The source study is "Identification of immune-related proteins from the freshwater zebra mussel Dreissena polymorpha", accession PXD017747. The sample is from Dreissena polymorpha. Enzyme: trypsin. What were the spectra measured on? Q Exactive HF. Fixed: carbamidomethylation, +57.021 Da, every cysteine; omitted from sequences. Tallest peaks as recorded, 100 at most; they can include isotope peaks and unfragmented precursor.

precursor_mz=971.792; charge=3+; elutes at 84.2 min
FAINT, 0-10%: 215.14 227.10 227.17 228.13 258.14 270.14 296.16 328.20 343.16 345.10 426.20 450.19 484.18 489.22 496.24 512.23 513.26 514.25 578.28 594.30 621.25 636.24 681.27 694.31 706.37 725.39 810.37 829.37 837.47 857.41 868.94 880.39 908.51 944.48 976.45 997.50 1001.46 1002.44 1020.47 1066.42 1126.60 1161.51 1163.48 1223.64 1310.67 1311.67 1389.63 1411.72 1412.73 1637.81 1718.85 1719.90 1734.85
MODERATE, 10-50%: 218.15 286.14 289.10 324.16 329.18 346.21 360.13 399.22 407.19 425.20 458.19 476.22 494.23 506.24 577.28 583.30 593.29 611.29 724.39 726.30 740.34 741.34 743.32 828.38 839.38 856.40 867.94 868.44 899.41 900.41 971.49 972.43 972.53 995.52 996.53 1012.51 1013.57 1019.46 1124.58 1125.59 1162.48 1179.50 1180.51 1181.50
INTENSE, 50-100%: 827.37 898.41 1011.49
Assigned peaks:
218.15: y2
346.21: y3
506.24: y4
577.28: y5
740.34: y6
827.37: y7
898.41: y8
1011.49: y9
1124.58: y10
1223.64: y11
1310.67: y12
1411.72: y13
706.37: y13 2+
1637.81: y15
867.94: y16 2+
286.14: b3
399.22: b4
513.26: b5
743.32: b7
856.40: b8
1019.46: b9
1179.50: b10
328.20: y3-H2O
329.18: y3-NH3
489.22: y4-NH3
880.39: y8-H2O
496.24: b5-NH3
726.30: b7-NH3
839.38: b8-NH3
1001.46: b9-H2O
1002.44: b9-NH3
1162.48: b10-NH3
258.14: a3
227.10: internal PE
227.17: internal IL
228.13: internal LN
289.10: internal CQ
324.16: internal PPE
343.16: internal LND
345.10: internal NDD
360.13: internal ACQ
425.20: internal PPET
458.19: internal LNDD
512.23: internal PPETS
514.25: internal PETSV
426.20: internal PPET isotope
578.28: y5 isotope
741.34: y6 isotope
828.38: y7 isotope
829.37: y7 2nd isotope
857.41: b8 isotope
868.44: y16 2+ isotope
868.94: y16 2+ 2nd isotope
899.41: y8 isotope
900.41: y8 2nd isotope
1020.47: b9 isotope
1125.59: y10 isotope
1126.60: y10 2nd isotope
1163.48: b10-NH3 isotope
1180.51: b10 isotope
1181.50: b10 2nd isotope
1311.67: y12 isotope
Peptide: DGILNDDIYCPPETSVLLASYACQAK
Confidence in the match: almost certain
Calculated monoisotopic mass: 2912.3572 Da
Share of listed intensity explained: 73%
Cleavages seen: 20 of 25
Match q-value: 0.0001
Source protein: FERM domain-containing protein (DPMN_055454, A0A9D4CQT9)
Position in protein: 108-133
Organism: Dreissena polymorpha
Observed mass: 2912.354 Da
Order not shown by the fragments: D1-I3, P12-E13, A25-K26